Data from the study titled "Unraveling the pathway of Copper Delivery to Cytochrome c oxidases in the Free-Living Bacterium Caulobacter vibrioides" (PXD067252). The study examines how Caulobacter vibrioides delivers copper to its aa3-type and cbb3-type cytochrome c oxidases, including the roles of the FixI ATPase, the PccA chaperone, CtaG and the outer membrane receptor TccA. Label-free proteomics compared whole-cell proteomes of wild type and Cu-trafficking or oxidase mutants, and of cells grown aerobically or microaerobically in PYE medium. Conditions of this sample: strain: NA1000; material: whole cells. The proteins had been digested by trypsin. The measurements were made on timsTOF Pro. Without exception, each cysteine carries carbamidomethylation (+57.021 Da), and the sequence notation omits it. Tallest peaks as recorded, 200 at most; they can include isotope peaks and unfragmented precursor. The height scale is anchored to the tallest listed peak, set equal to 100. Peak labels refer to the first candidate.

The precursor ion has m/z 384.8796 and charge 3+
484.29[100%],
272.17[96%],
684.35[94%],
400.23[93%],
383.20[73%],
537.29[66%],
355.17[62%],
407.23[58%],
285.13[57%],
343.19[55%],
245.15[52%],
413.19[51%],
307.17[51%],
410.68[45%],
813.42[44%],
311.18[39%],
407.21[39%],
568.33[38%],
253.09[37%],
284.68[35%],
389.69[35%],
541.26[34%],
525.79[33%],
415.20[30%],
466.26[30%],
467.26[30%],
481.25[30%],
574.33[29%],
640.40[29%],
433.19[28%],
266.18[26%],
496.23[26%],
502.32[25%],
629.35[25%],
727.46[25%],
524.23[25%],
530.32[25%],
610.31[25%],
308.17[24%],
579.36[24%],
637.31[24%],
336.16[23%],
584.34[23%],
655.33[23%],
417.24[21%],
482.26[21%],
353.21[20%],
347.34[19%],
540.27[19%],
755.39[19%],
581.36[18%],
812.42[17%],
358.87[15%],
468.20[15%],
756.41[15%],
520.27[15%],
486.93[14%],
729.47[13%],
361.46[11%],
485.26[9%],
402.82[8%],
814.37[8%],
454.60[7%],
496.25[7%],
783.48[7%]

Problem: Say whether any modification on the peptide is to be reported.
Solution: No, there is none to report.

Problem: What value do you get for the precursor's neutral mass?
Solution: Result 1151.617 Da; calc: (m/z − 1.00728) × 3.

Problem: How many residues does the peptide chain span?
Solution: 10 residues in total.

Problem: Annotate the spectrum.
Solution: 272.17 [y2], 383.20 [y3-NH3], 400.23 [y3], 481.25 [b9-NH3++], 520.27 [y4-NH3], 537.29 [y4], 684.35 [y5], 755.39 [y6], 756.41 [y6 isotope], 812.42 [y7]

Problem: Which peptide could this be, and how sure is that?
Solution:
* NLIGAFHQPR | 0.99

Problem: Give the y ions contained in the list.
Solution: y2, y3, y4, y5, y6 and y7.